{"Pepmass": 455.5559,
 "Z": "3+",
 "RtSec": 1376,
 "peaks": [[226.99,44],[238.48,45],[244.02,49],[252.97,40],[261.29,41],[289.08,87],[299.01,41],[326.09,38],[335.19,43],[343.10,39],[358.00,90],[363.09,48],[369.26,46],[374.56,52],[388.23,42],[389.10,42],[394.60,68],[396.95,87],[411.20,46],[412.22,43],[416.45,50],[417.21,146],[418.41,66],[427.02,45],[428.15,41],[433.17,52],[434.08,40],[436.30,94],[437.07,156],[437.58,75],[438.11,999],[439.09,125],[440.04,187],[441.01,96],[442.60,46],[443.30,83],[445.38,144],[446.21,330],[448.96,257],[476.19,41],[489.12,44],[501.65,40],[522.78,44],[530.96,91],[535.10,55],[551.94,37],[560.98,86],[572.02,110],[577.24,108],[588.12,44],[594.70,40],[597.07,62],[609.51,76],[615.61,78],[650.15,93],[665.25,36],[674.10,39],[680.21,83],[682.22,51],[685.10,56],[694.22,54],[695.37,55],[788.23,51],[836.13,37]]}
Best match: TFHADICTLSEK
Reliability: confident
Intensity explained: 24%
Backbone bonds with an ion: 5 of 11
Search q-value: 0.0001
Protein's organism: Homo sapiens
Neutral mass: 1363.646 Da
Ions assigned: [(363.09, "y3+ +SEK"), (476.19, "y4+ +L"), (577.24, "y5+ +T"), (289.08, "y5++"), (680.21, "y6+ +C"), (396.95, "y7++ +I"), (572.02, "b5+"), (685.10, "b6+ +I"), (788.23, "b7+ +C"), (445.38, "b8++ +T"), (436.30, "b8-H2O++"), (358.00, "a3+"), (446.21, "y8-NH3++ or y8-H2O++")]

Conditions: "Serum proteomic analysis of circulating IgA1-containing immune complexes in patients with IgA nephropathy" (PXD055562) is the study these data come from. Taxonomy: Homo sapiens. Digestion was done with trypsin. The mass spectrometer was LTQ Orbitrap Velos. Fragment tolerance: 0.5 m/z.